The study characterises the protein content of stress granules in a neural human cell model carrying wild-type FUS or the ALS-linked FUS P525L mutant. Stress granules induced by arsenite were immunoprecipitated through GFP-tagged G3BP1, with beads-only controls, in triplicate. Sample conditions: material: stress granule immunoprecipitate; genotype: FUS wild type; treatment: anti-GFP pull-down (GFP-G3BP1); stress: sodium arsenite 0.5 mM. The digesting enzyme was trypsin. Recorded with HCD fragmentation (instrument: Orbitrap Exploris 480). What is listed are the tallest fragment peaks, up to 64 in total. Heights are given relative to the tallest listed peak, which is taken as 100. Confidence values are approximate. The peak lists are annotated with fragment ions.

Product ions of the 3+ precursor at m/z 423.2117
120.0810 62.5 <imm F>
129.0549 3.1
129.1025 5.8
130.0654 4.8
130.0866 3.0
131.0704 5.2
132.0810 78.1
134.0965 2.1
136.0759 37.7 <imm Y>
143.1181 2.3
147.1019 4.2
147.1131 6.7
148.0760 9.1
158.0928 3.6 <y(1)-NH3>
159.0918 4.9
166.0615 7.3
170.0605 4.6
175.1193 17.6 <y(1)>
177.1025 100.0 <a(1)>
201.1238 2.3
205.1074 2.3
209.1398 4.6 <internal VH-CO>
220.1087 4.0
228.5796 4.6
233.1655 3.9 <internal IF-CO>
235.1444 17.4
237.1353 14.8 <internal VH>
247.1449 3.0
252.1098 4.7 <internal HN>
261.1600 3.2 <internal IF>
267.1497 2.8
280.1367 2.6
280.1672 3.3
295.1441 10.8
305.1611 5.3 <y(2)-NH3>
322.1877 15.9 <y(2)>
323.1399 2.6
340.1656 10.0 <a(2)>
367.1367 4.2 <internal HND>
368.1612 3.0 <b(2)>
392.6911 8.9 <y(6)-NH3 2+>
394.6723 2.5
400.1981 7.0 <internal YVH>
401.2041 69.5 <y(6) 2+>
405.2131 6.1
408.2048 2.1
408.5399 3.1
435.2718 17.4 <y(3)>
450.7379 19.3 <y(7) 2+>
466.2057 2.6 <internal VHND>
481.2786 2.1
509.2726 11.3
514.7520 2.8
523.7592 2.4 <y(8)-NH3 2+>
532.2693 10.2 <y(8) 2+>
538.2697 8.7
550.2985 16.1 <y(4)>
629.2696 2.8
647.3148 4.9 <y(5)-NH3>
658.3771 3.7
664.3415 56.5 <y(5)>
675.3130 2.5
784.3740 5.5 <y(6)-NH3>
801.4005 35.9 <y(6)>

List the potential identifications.
1) [Carbamidomethyl]-FYVHNDIFR - 0.85

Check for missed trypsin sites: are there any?
No missed cleavages.

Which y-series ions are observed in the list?
y1, y2, y3, y4, y5, y6, y7 and y8.

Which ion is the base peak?
At m/z 177.1025 the ion is a(1), which denotes the first residue (F), charge 1+, minus CO.